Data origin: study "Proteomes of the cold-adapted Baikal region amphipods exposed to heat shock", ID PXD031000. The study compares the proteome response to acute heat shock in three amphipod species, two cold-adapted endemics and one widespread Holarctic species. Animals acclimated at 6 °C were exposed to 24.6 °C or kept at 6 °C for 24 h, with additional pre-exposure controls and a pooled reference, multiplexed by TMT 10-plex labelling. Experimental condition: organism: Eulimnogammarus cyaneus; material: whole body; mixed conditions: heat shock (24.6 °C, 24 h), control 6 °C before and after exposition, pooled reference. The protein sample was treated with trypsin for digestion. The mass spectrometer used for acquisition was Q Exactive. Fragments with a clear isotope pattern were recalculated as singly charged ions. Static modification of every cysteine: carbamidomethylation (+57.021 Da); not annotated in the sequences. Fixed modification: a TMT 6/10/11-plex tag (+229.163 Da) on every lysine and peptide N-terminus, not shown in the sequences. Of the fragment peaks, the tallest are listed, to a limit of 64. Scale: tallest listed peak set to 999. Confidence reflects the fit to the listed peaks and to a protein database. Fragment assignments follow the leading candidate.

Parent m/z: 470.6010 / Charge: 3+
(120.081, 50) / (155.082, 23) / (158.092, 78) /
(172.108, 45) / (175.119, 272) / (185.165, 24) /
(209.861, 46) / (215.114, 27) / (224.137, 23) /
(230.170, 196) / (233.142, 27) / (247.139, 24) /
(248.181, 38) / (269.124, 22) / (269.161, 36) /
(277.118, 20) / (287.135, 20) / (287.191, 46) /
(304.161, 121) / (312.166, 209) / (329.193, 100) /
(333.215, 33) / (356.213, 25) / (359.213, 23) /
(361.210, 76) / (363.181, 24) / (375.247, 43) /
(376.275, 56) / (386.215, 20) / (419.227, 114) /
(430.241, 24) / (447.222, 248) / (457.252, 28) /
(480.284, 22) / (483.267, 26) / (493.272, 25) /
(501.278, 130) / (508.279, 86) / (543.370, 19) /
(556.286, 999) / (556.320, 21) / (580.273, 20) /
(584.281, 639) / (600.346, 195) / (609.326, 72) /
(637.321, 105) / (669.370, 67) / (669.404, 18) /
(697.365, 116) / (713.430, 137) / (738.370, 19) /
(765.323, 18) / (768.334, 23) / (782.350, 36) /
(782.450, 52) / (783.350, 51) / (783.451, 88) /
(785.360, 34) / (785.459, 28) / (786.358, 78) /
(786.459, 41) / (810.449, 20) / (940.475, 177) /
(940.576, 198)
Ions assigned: y1 +R = 175.119, y3 +PG = 329.193, y4 +T = 430.241, y5 +A = 501.278, y6 +V = 600.346, y7 +I = 713.430, b1 +G = 287.191, b2 +C = 447.222, b3 +H = 584.281, b4 +L = 697.365, b5 +I = 810.449, y1-NH3 = 158.092, y2-NH3 = 215.114, y3-NH3 = 312.166, y5-H2O = 483.267, a2 = 419.227, a3 = 556.286, a4 = 669.370, a5 = 782.450, int(PG) = 155.082, cleaved tag = 230.170
Call: GCHLIVATPGR [35%] / GCHLLVATPGR [30%] / GCHILVATPGR [30%]
Leucine and isoleucine cannot be told apart here.
Measured neutral mass: 1408.781 Da